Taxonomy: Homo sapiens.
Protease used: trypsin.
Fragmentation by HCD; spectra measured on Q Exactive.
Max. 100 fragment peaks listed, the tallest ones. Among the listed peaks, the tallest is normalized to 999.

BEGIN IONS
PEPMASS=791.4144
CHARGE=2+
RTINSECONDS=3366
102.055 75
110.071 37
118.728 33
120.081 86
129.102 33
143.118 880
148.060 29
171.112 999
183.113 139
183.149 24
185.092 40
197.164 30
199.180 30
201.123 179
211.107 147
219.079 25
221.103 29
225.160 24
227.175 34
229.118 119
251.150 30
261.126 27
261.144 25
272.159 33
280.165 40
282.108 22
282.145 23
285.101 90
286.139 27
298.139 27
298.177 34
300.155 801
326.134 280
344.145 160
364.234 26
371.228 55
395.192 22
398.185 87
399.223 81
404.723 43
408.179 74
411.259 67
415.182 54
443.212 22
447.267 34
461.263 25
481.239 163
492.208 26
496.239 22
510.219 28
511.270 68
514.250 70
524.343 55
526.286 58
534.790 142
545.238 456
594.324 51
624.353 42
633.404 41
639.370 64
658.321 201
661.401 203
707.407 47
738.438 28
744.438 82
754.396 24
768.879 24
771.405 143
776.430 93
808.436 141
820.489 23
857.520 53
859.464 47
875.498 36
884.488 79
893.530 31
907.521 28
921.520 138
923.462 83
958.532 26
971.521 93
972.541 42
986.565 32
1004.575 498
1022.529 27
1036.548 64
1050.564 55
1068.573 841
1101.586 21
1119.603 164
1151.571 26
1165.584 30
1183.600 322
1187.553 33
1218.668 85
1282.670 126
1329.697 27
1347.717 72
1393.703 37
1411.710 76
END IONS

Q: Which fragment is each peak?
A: [(148.06, "y1"), (261.14, "y2"), (408.18, "y3"), (545.24, "y4"), (658.32, "y5"), (771.41, "y6"), (884.49, "y7"), (971.52, "y8"), (1068.57, "y9"), (534.79, "y9^2"), (1183.60, "y10"), (1282.67, "y11"), (1411.71, "y12"), (171.11, "b2"), (300.16, "b3"), (399.22, "b4"), (514.25, "b5"), (481.24, "y4-64"), (594.32, "y5-64"), (707.41, "y6-64"), (820.49, "y7-64"), (907.52, "y8-64"), (1004.58, "y9-64"), (1050.56, "y9-18"), (1119.60, "y10-64"), (1165.58, "y10-18"), (1218.67, "y11-64"), (1347.72, "y12-64"), (1393.70, "y12-18"), (282.15, "b3-18"), (496.24, "b5-18"), (143.12, "a2"), (272.16, "a3"), (371.23, "a4"), (183.11, "int(SL-18)"), (185.09, "int(PS)"), (199.18, "int(LL-28)"), (201.12, "int(SL)"), (211.11, "int(VE-18)"), (227.18, "int(LL)"), (229.12, "int(VE)"), (251.15, "int(LH)"), (261.13, "int(M[+15.9949]L)"), (280.17, "int(PSL-18)"), (285.10, "int(HM[+15.9949])"), (298.18, "int(PSL)"), (326.13, "int(EVD-18)"), (344.15, "int(EVD)"), (364.23, "int(LLH)"), (398.19, "int(LHM[+15.9949])"), (411.26, "int(PSLL)"), (443.21, "int(VEVD)"), (511.27, "int(LLHM[+15.9949])"), (524.34, "int(PSLLL)"), (661.40, "int(PSLLLH)"), (102.06, "imm E"), (110.07, "imm H")]

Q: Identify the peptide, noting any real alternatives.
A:
* AVEVDPSLLLHM[+15.9949]LE, 0.99

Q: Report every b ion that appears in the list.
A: b2, b3, b4 and b5.

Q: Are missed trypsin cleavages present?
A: No missed sites.

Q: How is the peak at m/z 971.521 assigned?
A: m/z 971.521: y8, the last 8 residues (SLLLHMLE), charge 1+.

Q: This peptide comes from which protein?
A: Death domain-containing protein CRADD (CRADD, P78560), residues 186 to 199.